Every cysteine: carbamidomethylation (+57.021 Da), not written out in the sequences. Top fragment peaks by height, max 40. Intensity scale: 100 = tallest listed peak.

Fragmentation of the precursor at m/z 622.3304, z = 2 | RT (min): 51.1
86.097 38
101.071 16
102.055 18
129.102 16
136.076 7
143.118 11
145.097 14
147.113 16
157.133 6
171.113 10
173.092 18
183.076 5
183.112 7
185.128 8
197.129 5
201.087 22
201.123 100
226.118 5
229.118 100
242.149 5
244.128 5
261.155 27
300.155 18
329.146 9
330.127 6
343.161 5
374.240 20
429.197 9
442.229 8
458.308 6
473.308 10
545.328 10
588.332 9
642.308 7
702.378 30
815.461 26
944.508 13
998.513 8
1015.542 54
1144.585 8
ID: VEAEINDVINK (confident, 99%)
Monoisotopic mass: 1242.6456 Da
Precursor mass error: +0.5 ppm
Protein: Vacuolar protein sorting 24 (GL50803_007323, A8BHQ3)
Location: 162-172
Taxon: Giardia intestinalis
Observed mass: 1242.646 Da
Fragment ions: 147.113 y(1) +K | 261.155 y(2) +N | 374.240 y(3) +I | 473.308 y(4) +V | 588.332 y(5) +D | 702.378 y(6) +N | 815.461 y(7) +I | 944.508 y(8) +E | 1015.542 y(9) +A | 1144.585 y(10) +E | 229.118 b(2) +VE | 300.155 b(3) +A | 429.197 b(4) +E | 129.102 y(1)-H2O | 244.128 y(2)-NH3 | 998.513 y(9)-NH3 | 201.123 a(2) | 173.092 int EA-CO | 183.076 int EA-H2O | 201.087 int EA | 329.146 int NDV | 330.127 int EAE | 343.161 int IND | 442.229 int INDV | 86.097 L/I immonium | 102.055 E immonium

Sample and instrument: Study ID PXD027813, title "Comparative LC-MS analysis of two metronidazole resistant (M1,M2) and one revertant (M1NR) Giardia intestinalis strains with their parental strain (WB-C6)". Sample from Giardia lamblia ATCC 50803. The sample: material: trophozoite cells; medium: TYI-S-33; strain: WB-C6; genotype: parental, metronidazole sensitive. Proteolysis was carried out with trypsin. Mass spectrometer: Q Exactive Plus. Fragmentation method: HCD.